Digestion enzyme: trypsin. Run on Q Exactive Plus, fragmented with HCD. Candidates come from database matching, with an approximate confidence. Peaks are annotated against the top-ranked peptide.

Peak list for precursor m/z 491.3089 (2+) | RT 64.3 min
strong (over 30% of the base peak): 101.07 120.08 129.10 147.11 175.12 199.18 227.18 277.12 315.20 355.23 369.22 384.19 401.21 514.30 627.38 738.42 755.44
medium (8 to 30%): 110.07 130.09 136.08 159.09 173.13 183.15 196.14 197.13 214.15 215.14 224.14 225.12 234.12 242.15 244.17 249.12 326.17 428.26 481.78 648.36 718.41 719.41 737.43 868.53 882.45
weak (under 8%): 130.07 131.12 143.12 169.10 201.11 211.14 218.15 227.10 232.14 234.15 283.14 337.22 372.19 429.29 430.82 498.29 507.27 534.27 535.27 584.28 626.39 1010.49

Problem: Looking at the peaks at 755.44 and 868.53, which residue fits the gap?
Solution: For a gap of 113.09, the match is leucine or isoleucine (L/I), with residue mass 113.08.

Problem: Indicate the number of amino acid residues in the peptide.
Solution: Its length is 8 residues.

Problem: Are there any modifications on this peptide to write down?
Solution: No modifications to list.

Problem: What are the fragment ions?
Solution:
y1 +R 175.12
y3 +PE 401.21
y4 +L 514.30
y5 +L 627.38
y6 +Q 755.44
y7 +L 868.53
b2 +IL 227.18
b3 +Q 355.23
y3-NH3 384.19
y6-H2O 737.43
y6-NH3 738.42
y6-H2O 2+ 369.22
b3-H2O 337.22
a2 199.18
internal LP-CO 183.15
internal LP 211.14
internal LQ-CO 214.15
internal PE 227.10
internal LQ 242.15
imm Q 101.07

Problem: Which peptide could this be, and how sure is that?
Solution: ILQLLPER
Certainty: 0.99